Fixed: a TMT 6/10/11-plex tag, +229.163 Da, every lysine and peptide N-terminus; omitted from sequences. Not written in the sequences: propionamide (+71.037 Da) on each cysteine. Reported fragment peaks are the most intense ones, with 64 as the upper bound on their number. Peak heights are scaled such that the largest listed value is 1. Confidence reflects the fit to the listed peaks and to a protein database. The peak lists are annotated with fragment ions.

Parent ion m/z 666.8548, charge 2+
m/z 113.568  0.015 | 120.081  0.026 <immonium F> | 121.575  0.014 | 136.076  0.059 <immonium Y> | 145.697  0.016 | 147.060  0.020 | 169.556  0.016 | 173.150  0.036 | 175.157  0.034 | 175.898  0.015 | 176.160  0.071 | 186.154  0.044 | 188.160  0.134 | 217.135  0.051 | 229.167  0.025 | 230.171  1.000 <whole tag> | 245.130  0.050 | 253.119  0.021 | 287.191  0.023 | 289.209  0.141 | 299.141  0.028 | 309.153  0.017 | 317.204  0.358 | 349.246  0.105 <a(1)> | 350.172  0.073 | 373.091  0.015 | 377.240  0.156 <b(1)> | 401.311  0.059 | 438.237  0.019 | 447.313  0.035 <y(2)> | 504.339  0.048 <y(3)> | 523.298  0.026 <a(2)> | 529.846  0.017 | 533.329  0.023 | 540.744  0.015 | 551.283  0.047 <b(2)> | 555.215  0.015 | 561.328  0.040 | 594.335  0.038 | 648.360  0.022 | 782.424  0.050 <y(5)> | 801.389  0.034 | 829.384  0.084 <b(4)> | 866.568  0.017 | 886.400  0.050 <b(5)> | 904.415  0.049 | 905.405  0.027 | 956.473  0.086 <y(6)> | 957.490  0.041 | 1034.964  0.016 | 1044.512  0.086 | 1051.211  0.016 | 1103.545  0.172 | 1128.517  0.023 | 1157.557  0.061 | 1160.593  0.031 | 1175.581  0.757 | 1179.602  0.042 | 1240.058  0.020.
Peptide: FCDYGKA - leaning
Neutral mass: 1331.695 Da

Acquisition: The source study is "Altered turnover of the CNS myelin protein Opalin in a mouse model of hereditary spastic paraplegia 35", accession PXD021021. Sample: Mus musculus. Conditions of this sample: material: brain myelin; mixed conditions: wild type and FA2H knockout at 6, 13 and 17 months. The proteins underwent trypsin digestion. Instrument | LTQ Orbitrap Velos. These are deconvoluted peaks, so an ion of higher charge, the precursor included, can appear at its 1+ m/z.